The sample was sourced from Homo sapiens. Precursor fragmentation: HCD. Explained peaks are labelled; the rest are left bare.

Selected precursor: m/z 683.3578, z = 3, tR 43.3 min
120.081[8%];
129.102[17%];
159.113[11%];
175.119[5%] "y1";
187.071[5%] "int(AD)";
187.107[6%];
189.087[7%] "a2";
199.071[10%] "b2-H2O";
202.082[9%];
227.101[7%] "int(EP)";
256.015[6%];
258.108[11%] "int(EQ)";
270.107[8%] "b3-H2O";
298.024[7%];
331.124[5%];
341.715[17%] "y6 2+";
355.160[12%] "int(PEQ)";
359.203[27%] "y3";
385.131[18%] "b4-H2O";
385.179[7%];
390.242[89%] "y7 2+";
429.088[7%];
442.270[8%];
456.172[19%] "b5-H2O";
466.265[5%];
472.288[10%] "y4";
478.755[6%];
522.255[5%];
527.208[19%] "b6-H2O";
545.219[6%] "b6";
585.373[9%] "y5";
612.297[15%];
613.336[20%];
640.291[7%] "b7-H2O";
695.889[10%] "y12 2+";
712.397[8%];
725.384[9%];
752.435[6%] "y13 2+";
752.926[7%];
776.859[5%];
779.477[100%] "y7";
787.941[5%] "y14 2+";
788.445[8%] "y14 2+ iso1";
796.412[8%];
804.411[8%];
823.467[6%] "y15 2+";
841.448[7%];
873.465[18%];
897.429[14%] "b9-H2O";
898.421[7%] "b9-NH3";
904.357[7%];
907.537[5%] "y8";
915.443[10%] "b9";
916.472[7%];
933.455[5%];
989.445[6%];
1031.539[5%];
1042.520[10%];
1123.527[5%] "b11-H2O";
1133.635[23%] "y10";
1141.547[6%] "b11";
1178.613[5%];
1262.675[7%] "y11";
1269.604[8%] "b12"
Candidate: ESADAALKEPEQPPLIPSR, 99%
PTMs: none | Theoretical neutral mass: 2047.0586 Da | Precursor mass error: -3.4 ppm | Bonds covered: 13 of 18 | From protein: Beta-taxilin (TXLNB, Q8N3L3) | Residues: 532-550 | Taxon: Homo sapiens | Order taken from the database: E1-D4, P10-E11, P17-S18